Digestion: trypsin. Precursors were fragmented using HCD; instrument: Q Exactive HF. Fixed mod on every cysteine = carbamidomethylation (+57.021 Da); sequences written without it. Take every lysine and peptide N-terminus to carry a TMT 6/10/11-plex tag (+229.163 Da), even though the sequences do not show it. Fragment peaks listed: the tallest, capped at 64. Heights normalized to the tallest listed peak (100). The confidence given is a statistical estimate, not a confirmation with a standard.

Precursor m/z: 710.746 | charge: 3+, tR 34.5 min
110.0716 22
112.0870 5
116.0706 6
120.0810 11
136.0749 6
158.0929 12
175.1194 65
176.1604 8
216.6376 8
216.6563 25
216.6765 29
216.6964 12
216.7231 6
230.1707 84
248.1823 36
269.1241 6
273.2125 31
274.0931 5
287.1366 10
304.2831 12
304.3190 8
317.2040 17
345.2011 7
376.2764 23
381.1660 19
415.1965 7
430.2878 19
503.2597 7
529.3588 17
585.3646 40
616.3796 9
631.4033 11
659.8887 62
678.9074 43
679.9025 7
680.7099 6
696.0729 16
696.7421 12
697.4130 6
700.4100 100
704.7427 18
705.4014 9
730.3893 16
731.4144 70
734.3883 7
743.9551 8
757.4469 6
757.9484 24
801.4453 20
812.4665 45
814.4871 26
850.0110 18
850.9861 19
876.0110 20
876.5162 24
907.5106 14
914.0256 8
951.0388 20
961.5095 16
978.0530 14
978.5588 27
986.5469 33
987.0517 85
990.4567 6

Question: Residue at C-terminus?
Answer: Arginine, symbol R.

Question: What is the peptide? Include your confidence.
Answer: SLVSDTEKPVLAQER
ID confidence: high
Other contenders: none close

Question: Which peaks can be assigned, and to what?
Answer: 112.09 (immonium R-NH3), 158.09 (y1-NH3), 175.12 (y1), 230.17 (whole tag), 287.14 (y2-NH3), 317.20 (b1), 415.20 (y3-NH3), 430.29 (b2), 503.26 (y4), 529.36 (b3), 585.36 (y8++), 616.38 (b4), 659.89 (b8++), 697.41 (y6-H2O), 700.41 (y10++), 704.74 (precursor-H2O+++), 731.41 (b5), 757.95 (b10++), 801.45 (y12++), 812.47 (y7), 814.49 (b11++), 850.01 (b12++), 850.99 (y13++), 907.51 (y14++), 914.03 (b13++), 961.51 (b7), 978.56 (b14++)